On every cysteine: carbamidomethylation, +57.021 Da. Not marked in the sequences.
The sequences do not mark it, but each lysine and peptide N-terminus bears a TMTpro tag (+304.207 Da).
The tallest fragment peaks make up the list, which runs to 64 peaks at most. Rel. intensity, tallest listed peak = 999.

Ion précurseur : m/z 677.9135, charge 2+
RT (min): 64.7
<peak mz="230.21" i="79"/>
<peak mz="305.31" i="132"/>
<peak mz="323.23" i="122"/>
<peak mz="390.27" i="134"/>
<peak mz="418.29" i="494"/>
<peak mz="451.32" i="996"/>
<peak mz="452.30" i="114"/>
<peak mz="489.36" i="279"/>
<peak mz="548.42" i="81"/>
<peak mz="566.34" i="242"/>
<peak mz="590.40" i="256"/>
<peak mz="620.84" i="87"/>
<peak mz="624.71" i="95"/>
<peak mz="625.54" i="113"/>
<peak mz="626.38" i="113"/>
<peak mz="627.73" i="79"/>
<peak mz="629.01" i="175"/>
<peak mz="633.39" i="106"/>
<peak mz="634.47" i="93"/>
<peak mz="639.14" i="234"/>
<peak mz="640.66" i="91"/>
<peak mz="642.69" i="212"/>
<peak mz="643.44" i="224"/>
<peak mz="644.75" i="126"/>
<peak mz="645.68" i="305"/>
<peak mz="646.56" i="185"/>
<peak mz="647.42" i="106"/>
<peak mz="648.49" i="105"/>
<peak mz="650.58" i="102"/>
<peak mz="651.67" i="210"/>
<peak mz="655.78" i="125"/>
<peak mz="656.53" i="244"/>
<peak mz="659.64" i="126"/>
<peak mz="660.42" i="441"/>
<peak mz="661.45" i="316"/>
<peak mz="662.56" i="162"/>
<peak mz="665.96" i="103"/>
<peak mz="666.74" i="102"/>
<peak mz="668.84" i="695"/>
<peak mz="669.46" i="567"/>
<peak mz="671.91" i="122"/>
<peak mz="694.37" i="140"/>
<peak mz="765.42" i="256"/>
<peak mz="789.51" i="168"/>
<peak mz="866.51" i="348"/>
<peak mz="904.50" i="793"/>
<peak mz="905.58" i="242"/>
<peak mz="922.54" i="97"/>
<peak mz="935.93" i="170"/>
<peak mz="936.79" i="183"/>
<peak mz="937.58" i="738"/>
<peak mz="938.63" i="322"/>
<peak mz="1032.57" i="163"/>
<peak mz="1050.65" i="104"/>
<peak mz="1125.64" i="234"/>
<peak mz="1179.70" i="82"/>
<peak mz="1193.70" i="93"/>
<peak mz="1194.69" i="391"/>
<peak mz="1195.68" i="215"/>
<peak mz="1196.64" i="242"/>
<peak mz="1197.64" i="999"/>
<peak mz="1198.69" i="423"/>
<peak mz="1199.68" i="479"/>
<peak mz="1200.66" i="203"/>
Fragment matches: y1 +K (451.32), y2 +D (566.34), y3 +Q (694.37), y4 +A (765.42), y5 +T (866.51), y6 +A (937.58), b1 +L (418.29), b2 +A (489.36), b3 +T (590.40), b5 +AQ (789.51), b6 +D (904.50), b4-H2O (643.44), a1 (390.27), a4 (633.39), precursor-H2O²⁺ (668.84), y1+i (452.30), b6+i (905.58), y6+i (938.63)
Putative IDs:
1. LATAQDK [99%]
Modifications: only the fixed ones
Monoisotopic mass: 1353.8113 Da
Intensity explained: 41%
Backbone bonds with an ion: 6 of 6
Observed mass: 1353.812 Da
Stretches of unproven order: none

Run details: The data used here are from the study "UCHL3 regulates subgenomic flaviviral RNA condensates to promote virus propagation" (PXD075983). The sample was obtained from Homo sapiens. Biotin-labelled proteins captured on streptavidin magnetic beads, eluted by boiling, digested, TMT labelled, peptides fractionated; LC-MS/MS on Q Exactive Orbitrap. Conditions of this sample: strain: HEK293; material: streptavidin pulldown of cell lysate; extract: biotinylated proteins (BASU proximity labelling, streptavidin enrichment); mixed conditions: ZIKV sfRNA-BoxB or control RNA motif, Zika virus or mock infection. For digestion, trypsin was used. The spectra come from Q Exactive HF, and fragmentation was by CID. MS2 resolution: low (0.5 m/z tolerance).